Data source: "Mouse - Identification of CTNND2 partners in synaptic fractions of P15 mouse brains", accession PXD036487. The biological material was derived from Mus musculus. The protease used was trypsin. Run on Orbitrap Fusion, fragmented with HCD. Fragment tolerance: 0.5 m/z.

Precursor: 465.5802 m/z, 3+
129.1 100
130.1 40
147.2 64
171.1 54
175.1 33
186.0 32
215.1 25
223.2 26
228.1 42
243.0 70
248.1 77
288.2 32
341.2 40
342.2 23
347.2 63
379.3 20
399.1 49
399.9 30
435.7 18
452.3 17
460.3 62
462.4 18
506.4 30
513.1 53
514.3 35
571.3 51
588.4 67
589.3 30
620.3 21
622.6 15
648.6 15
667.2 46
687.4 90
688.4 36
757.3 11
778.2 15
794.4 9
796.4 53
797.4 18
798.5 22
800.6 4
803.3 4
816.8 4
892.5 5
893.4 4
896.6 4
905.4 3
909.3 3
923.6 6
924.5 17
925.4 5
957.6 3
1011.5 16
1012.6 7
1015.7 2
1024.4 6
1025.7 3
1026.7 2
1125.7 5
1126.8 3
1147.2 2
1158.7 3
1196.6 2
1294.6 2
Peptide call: VVANSKESYELR
Reliability: 90%
Other contenders: KQNINSLTM(ox)TTK 5%
Modifications: none; Formula: C60H99N17O21; Calculated monoisotopic mass: 1393.7201 Da; Intensity explained: 20%; Bonds covered: 9 of 11; Precursor neutral mass: 1393.719 Da
Identified fragments under the best match: 171.1 (a2), 796.4 (y6), 667.2 (y5), 175.1 (y1), 288.2 (y2), 506.4 (y8^2), 797.4 (y6 13C), 924.5 (y7), 1011.5 (y8), 648.6 (y11^2), 1012.6 (y8 13C), 1125.7 (y9), 925.4 (y7 13C), 1126.8 (y9 13C), 1196.6 (y10)